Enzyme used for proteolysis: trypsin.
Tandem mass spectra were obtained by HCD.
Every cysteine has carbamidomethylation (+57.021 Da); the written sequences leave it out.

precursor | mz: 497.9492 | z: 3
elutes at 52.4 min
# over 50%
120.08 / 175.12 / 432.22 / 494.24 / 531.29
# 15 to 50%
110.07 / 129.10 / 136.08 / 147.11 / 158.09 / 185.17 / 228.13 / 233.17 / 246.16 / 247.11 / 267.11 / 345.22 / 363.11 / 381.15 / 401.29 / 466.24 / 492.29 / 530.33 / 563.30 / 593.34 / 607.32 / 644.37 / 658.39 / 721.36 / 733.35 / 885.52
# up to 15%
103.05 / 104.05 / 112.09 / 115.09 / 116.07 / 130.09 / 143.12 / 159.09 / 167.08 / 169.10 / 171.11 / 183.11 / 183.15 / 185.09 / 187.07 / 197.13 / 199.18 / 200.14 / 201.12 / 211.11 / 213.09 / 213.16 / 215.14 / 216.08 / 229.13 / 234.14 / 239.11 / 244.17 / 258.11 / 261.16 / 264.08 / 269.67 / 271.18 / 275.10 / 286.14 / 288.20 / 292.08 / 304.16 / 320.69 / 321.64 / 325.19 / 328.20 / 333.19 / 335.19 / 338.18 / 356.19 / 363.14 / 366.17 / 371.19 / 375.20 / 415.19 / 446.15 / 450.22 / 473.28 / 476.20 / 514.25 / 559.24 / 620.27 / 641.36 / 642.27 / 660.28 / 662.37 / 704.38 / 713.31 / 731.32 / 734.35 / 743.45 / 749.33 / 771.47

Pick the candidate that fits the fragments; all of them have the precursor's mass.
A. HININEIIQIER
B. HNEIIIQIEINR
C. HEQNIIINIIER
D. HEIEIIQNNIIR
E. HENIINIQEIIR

Option E, HENIINIQEIIR. Ion matches (b and y): 5 for A, 8 for B, 5 for C, 5 for D and 13 for E.

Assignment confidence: 0.99
Assigned peaks: 110.07 = immonium H, 112.09 = immonium R-NH3, 158.09 = y1-NH3, 175.12 = y1, 239.11 = a2, 267.11 = b2, 271.18 = y2-NH3, 288.20 = y2, 304.16 = b5(2+), 320.69 = y5-H2O(2+), 356.19 = internal-NIQ, 363.14 = b3-H2O, 371.19 = internal-IQE, 381.15 = b3, 401.29 = y3, 466.24 = a4, 494.24 = b4, 530.33 = y4, 607.32 = b5, 641.36 = y5-NH3, 658.39 = y5, 721.36 = b6, 771.47 = y6, 885.52 = y7
Likely interfering peptide: CMALTTAVLVGEAR (3+), giving 246.16 = y2, 292.08 = b2, 363.11 = b3, 375.20 = y3, 432.22 = y4, 476.20 = b4, 531.29 = y5, 644.37 = y6, 749.33 = b7